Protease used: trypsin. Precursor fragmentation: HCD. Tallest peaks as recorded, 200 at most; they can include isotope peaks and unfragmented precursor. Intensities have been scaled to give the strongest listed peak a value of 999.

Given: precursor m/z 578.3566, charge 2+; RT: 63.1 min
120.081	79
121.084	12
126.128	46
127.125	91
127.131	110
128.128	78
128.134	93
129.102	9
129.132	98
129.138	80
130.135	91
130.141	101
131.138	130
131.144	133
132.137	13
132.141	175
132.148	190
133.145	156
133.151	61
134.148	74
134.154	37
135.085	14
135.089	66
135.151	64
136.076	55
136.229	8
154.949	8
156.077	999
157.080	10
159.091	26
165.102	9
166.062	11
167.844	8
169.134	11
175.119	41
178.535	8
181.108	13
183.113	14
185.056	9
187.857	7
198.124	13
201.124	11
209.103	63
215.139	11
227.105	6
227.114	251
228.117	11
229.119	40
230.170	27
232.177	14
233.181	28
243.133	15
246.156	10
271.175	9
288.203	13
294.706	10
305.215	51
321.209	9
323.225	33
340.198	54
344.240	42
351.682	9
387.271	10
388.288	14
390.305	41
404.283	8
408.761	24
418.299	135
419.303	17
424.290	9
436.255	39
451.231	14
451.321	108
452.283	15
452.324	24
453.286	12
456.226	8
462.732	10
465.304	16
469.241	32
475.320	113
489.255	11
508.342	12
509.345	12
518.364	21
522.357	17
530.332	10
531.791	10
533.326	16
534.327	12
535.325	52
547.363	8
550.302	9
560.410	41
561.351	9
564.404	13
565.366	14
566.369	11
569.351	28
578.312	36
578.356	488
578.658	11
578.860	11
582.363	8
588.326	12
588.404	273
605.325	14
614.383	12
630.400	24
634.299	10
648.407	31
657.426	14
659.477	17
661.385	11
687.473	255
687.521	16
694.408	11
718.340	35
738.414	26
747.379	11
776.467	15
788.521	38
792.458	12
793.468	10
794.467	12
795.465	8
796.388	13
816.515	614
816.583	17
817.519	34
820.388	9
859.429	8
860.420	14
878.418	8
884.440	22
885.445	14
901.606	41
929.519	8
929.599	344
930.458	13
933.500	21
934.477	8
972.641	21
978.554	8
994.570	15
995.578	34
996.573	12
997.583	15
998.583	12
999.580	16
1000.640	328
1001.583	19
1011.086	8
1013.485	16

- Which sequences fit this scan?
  {"[TMTpro]-IGIVELAH": 0.99}

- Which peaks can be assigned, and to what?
  156.08 y1, 816.52 b5, 578.36 prec(2+), 929.60 b6, 1000.64 b7, 588.40 b3, 687.47 b4, 227.11 y2, 132.15 reporter ion, 132.14 reporter ion, 133.15 reporter ion, 418.30 b1, 131.14 reporter ion, 131.14 reporter ion, 475.32 b2, 127.13 reporter ion, 130.14 reporter ion, 129.13 reporter ion, 128.13 reporter ion, 130.14 reporter ion, 127.13 reporter ion, 129.14 reporter ion, 128.13 reporter ion, 134.15 reporter ion, 135.15 reporter ion, 209.10 y2-18, 133.15 reporter ion, 340.20 y3, 305.22 intact tag, 126.13 reporter ion, 901.61 a6, 560.41 a3, 390.31 a1, 229.12 int VE, 788.52 a5, 134.15 reporter ion, 817.52 b5 iso1, 469.24 y4, 569.35 prec-18(2+), 738.41 y7, 972.64 a7, 419.30 b1 iso1, 659.48 a4, 243.13 int EL, 451.23 y4-18, 132.14 reporter ion, 201.12 int VE-28, 228.12 y2 iso1, 215.14 int EL-28, 578.86 prec(2+) iso1, 157.08 y1 iso1, 550.30 y5-18

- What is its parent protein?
  Calbindin (Calb1, P12658), residues 73 to 80.

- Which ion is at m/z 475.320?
  The peak at m/z 475.320 is b2: the first 2 residues (IG), charge 1+.

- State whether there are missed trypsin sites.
  It has none.

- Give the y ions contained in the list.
  y1, y2, y3, y4 and y7.